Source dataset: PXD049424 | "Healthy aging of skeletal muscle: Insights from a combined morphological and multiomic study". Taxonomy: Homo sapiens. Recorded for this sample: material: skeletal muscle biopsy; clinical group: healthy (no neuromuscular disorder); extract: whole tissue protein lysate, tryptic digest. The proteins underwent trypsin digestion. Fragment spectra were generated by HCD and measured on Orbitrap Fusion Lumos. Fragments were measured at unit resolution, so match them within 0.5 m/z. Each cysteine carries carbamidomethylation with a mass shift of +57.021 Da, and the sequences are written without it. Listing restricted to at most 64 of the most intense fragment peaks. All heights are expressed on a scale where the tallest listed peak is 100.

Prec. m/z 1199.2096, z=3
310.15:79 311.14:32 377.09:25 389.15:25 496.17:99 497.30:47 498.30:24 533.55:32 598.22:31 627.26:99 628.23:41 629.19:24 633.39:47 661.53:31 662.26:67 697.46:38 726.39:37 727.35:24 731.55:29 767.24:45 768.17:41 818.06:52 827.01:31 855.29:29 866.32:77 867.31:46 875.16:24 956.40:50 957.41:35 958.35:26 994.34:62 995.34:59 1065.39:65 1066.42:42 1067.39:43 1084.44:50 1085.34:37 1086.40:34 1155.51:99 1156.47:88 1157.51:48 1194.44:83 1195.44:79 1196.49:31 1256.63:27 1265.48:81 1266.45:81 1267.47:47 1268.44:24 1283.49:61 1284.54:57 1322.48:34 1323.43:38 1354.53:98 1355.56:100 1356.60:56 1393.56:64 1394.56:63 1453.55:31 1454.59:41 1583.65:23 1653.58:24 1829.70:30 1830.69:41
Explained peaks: 310.15 -> y2 | 496.17 -> y3 | 598.22 -> b11++ | 627.26 -> y4 | 628.23 -> y4 iso1 | 662.26 -> b13++ | 726.39 -> y5 | 855.29 -> y6 | 875.16 -> b18-H2O++ or b18-NH3++ | 956.40 -> y7 | 957.41 -> y7 iso1 | 1084.44 -> y8 | 1085.34 -> y8 iso1 | 1155.51 -> y9 | 1156.47 -> y9 iso1 | 1256.63 -> b25++ or y23-H2O++ | 1265.48 -> y23++ | 1283.49 -> y10 | 1284.54 -> y10 iso1 | 1323.43 -> b13 | 1354.53 -> y11 | 1355.56 -> y11 iso1 | 1453.55 -> y12 | 1653.58 -> b17 | 1829.70 -> y15 | 1830.69 -> y15 iso1
Possible identities:
1) DQ(deam)VAHSEVQAEAGASATLSCEVAQAQTEVMWYK (prob. 40%)
2) DQVAHSEVQ(deam)AEAGASATLSCEVAQAQTEVMWYK (prob. 30%)
3) DQVAHSEVQAEAGASATLSCEVAQ(deam)AQTEVMWYK (prob. 15%)
4) DQVAHSEVQAEAGASATLSCEVAQAQTEVMWYK with an M+1 precursor (prob. 5%)
Source protein: Obscurin (OBSCN, Q5VST9)
Taxon: Homo sapiens